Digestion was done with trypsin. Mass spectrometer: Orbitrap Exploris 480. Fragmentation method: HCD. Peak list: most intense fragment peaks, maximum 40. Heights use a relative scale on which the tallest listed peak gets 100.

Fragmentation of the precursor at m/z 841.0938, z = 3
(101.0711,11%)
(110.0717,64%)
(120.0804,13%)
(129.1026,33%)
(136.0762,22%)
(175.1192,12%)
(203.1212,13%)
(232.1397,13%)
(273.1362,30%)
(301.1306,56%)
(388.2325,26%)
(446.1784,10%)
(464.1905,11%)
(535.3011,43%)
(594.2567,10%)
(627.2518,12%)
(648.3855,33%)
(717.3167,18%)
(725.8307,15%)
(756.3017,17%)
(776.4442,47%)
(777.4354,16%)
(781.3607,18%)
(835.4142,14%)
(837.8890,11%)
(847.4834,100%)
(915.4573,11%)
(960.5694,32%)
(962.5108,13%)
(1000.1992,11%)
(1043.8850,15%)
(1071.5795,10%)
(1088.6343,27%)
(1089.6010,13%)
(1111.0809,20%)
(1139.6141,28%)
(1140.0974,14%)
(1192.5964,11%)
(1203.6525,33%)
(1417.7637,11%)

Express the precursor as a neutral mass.
2520.260 Da; that is (m/z − 1.00728) times 3.

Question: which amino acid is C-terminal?
Arginine, symbol R.

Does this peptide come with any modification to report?
None.

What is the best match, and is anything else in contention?
HYYYEKGYTLDQLAQLFGVGR, near certain, 99%

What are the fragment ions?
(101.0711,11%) Imm-Q
(110.0717,64%) Imm-H
(120.0804,13%) Imm-F
(129.1026,33%) unassigned
(136.0762,22%) Imm-Y
(175.1192,12%) y1
(203.1212,13%) unassigned
(232.1397,13%) y2
(273.1362,30%) a2
(301.1306,56%) b2
(388.2325,26%) y4
(446.1784,10%) b3-H2O
(464.1905,11%) b3
(535.3011,43%) y5
(594.2567,10%) b9-H2O++
(627.2518,12%) b4
(648.3855,33%) y6
(717.3167,18%) b11++
(725.8307,15%) unassigned
(756.3017,17%) b5
(776.4442,47%) y7
(777.4354,16%) unassigned
(781.3607,18%) b12++
(835.4142,14%) precursor-NH3+++
(837.8890,11%) b13++
(847.4834,100%) y8
(915.4573,11%) unassigned
(960.5694,32%) y9
(962.5108,13%) unassigned
(1000.1992,11%) unassigned
(1043.8850,15%) unassigned
(1071.5795,10%) y10-NH3
(1088.6343,27%) y10
(1089.6010,13%) unassigned
(1111.0809,20%) y19++
(1139.6141,28%) unassigned
(1140.0974,14%) unassigned
(1192.5964,11%) y20++
(1203.6525,33%) y11
(1417.7637,11%) y13